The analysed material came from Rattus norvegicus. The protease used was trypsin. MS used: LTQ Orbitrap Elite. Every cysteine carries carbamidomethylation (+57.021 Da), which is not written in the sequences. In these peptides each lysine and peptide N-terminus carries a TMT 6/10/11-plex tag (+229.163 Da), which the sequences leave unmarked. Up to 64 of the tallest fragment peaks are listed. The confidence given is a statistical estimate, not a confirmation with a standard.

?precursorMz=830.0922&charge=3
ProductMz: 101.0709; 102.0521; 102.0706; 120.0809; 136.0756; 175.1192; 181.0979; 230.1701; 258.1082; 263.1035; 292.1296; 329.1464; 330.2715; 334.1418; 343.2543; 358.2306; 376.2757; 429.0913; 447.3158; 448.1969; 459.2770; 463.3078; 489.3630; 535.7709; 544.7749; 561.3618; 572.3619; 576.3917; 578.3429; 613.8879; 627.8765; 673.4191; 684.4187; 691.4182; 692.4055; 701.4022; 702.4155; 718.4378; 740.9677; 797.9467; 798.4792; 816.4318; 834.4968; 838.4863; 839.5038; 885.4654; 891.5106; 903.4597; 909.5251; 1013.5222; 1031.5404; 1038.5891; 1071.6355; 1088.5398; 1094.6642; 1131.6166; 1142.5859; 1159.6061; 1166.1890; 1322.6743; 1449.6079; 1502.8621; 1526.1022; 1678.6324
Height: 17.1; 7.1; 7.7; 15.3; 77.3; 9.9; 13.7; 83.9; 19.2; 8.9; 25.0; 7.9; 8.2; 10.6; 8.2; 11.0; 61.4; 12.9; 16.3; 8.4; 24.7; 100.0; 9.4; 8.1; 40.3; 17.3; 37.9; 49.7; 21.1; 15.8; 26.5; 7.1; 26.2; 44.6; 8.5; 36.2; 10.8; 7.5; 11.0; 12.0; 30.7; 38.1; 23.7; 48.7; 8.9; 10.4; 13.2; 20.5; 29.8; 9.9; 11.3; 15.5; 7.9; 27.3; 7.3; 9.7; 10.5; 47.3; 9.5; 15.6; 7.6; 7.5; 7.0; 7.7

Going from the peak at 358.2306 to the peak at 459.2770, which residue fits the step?
Here the gap is 101.0464, a match for threonine (T) with its residue mass of 101.0477.

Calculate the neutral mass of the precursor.
First m/z − 1.00728, then × 3: 2487.255 Da.

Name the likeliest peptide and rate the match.
QTIEN[Deamidated]SQGAYQEAFDISK (99%)

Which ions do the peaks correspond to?
immonium Q (101.0709), immonium F (120.0809), immonium Y (136.0756), whole tag (230.1701), internal-QE (258.1082), internal-FD (263.1035), internal-YQ (292.1296), internal-QEA (329.1464), internal-AFD (334.1418), b1 (358.2306), y1 (376.2757), b2 (459.2770), y2 (463.3078), b3 (572.3619), y3 (576.3917), y4 (691.4182), b4 (701.4022), b5 (816.4318), y5 (838.4863), y6-H2O (891.5106), b6 (903.4597), y6 (909.5251), b8 (1088.5398)

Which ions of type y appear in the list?
y1, y2, y3, y4, y5 and y6.

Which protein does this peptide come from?
14-3-3 protein theta (Ywhaq, P68255), residues 140 to 157.